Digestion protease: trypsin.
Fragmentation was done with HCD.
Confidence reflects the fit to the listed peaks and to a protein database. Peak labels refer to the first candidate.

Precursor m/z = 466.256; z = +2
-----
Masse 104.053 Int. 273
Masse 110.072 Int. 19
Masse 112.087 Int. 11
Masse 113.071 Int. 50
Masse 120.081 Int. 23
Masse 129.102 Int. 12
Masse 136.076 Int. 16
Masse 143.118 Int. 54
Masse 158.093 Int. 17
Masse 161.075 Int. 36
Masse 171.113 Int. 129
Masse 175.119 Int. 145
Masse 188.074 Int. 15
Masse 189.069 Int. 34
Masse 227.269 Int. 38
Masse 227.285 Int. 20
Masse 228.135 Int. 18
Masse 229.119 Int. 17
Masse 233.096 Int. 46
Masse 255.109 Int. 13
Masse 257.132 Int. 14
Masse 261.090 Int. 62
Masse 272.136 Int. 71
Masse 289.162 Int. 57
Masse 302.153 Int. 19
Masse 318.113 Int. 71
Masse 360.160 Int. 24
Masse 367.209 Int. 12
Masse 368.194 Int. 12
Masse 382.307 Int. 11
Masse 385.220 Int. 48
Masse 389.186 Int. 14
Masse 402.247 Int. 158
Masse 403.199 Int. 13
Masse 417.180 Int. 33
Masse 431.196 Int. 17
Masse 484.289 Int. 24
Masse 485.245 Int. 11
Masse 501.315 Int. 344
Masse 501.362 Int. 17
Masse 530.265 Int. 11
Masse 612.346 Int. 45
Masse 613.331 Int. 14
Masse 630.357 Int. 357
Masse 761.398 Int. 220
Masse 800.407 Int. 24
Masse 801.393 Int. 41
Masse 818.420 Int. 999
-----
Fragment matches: {"y1 +R": 175.119, "y2 +N": 289.162, "y3 +L": 402.247, "y4 +V": 501.315, "y5 +E": 630.357, "y6 +M": 761.398, "y7 +G": 818.420, "b2 +IG": 171.113, "b3 +M": 302.153, "b4 +E": 431.196, "b5 +V": 530.265, "y1-NH3": 158.093, "y2-NH3": 272.136, "y3-NH3": 385.220, "y4-NH3": 484.289, "y5-H2O": 612.346, "y5-NH3": 613.331, "y7-H2O": 800.407, "y7-NH3": 801.393, "a2": 143.118, "a4": 403.199, "int GM-CO": 161.075, "int GM": 189.069, "int LN": 228.135, "int EV": 229.119, "int ME-CO": 233.096, "int ME": 261.090, "int GME": 318.113, "int MEV": 360.160, "int GMEV": 417.180, "imm(M)": 104.053, "imm(R-NH3)": 112.087}
Possible sequences:
  IGMEVLNR: 0.99
Formula: C39H70N12O12S; Intensity explained: 92%; Observed mass: 930.497 Da